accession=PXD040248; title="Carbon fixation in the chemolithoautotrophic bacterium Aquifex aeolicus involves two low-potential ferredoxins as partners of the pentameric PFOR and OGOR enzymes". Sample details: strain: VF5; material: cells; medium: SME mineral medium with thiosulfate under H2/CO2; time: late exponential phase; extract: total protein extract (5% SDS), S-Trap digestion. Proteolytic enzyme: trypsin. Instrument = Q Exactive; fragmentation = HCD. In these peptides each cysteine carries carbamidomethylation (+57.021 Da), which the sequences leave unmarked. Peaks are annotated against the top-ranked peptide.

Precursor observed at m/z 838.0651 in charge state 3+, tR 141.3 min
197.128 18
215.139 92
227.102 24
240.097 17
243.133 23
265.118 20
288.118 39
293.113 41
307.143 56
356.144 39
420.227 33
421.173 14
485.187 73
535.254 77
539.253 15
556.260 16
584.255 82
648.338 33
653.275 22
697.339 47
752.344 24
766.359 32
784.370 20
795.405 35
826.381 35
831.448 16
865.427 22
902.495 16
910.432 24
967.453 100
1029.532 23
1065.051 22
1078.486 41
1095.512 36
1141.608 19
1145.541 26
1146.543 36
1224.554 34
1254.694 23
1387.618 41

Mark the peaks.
{"a2": 215.14, "internal PE": 227.10, "b2": 243.13, "internal YE-CO": 265.12, "internal YE": 293.11, "y2": 307.14, "internal PEE": 356.14, "y3": 420.23, "internal YEQ": 421.17, "internal PEEE": 485.19, "y4": 535.25, "y9-H2O^2": 539.25, "internal PEEEV": 584.26, "y5": 648.34, "internal PEEEVI": 697.34, "y6": 795.41, "b7": 826.38, "y7": 910.43, "y8": 967.45, "y9-NH3": 1078.49, "y9": 1095.51, "y10": 1224.55, "y11": 1387.62}

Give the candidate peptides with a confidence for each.
* EIPEEEVISVYEQGDFIDLCK - 0.99